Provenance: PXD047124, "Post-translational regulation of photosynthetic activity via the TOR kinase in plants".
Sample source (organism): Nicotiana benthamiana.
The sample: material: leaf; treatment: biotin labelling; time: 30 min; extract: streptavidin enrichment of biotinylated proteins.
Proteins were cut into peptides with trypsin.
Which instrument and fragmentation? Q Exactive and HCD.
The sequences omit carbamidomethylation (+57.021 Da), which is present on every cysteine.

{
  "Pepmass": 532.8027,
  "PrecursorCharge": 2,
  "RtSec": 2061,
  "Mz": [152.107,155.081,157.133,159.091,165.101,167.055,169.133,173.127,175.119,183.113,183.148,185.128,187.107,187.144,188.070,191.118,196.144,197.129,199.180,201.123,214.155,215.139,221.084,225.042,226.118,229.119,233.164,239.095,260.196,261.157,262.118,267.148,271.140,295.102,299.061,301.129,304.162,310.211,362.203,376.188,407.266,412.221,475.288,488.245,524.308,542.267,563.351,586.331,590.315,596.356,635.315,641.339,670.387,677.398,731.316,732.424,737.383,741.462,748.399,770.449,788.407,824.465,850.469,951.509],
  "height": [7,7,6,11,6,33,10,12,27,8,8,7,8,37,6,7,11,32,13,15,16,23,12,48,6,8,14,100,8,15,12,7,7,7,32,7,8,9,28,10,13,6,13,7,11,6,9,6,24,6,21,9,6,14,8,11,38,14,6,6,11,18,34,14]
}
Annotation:
187.14,a2
197.13,b2-H2O
215.14,b2
261.16,y2
310.21,b3-H2O
362.20,y3
376.19,internal LFD
475.29,b4
590.32,b5
737.38,y6
850.47,y7
951.51,y8
Sequence: LTLFDITNK
Confidence: 0.99
Modified residues: none
Elemental formula: C49H81N11O15
Calculated monoisotopic mass: 1063.5914 Da
Backbone bonds with an ion: 7 of 8